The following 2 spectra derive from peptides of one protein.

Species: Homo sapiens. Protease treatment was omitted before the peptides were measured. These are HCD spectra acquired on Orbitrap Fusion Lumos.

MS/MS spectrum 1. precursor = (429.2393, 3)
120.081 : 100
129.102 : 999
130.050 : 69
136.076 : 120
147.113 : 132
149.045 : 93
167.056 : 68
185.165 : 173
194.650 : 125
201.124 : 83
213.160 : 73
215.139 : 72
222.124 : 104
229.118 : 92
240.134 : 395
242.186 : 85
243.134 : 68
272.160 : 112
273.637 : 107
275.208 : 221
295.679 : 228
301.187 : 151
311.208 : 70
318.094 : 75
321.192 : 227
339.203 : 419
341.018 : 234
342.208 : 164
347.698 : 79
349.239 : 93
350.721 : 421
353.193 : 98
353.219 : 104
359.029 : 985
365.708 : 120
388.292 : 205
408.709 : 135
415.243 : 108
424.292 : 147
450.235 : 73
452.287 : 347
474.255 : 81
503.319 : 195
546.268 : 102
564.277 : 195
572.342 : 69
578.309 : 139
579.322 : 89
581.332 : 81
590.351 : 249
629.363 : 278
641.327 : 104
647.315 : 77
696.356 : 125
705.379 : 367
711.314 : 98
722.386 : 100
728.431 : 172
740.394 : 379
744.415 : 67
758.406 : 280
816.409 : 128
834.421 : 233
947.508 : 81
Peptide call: (pyro)-QKVLEDSDLKK
Chance of being right: 99%
Fragment assignments: 147.113 (y1+), 275.208 (y2+), 388.292 (y3+), 194.650 (y3++), 503.319 (y4+), 590.351 (y5+), 295.679 (y5++), 705.379 (y6+), 353.193 (y6++), 834.421 (y7+), 947.508 (y8+), 474.255 (y8++), 240.134 (b2+), 339.203 (b3+), 452.287 (b4+), 581.332 (b5+), 696.356 (b6+), 129.102 (y1-H2O+), 572.342 (y5-H2O+), 816.409 (y7-H2O+), 408.709 (y7-H2O++), 579.322 (y10-NH3++), 222.124 (b2-H2O+), 321.192 (b3-H2O+), 311.208 (a3+), 424.292 (a4+), 318.094 (DSD internal)

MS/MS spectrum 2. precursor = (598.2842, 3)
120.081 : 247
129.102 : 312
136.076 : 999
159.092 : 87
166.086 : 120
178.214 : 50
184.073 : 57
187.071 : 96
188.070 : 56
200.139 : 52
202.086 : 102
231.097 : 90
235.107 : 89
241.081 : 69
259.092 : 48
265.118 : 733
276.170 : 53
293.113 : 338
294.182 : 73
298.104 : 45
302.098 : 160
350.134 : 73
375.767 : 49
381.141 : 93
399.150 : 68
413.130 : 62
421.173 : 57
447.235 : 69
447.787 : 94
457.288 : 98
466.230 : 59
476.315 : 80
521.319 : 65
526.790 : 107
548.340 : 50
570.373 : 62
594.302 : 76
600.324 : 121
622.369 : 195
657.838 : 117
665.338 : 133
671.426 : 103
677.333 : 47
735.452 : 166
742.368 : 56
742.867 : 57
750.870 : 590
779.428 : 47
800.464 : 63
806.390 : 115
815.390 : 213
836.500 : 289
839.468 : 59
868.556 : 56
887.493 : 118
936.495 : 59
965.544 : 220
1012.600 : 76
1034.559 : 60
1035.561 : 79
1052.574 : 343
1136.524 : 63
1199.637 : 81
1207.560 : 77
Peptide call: YEGEDFSETLTRAKF
Chance of being right: 99%
Fragment assignments: 166.086 (y1+), 294.182 (y2+), 521.319 (y4+), 622.369 (y5+), 735.452 (y6+), 836.500 (y7+), 965.544 (y8+), 1052.574 (y9+), 526.790 (y9++), 1199.637 (y10+), 600.324 (y10++), 657.838 (y11++), 750.870 (y13++), 815.390 (y14++), 293.113 (b2+), 350.134 (b3+), 276.170 (y2-H2O+), 1034.559 (y9-H2O+), 806.390 (y14-H2O++), 265.118 (a2+), 187.071 (EG internal), 200.139 (AK internal), 231.097 (ET internal), 235.107 (FS internal), 302.098 (GED internal), 457.288 (TRAK internal), 120.081 (Imm-F), 136.076 (Imm-Y)

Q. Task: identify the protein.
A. Endoplasmic reticulum chaperone BiP (HSPA5, P11021).

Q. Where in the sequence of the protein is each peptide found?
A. YEGEDFSETLTRAKF (313-327), QKVLEDSDLKK (343-353).

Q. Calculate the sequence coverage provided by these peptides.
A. The sequence coverage is 26 of 654 residues, equal to 4%.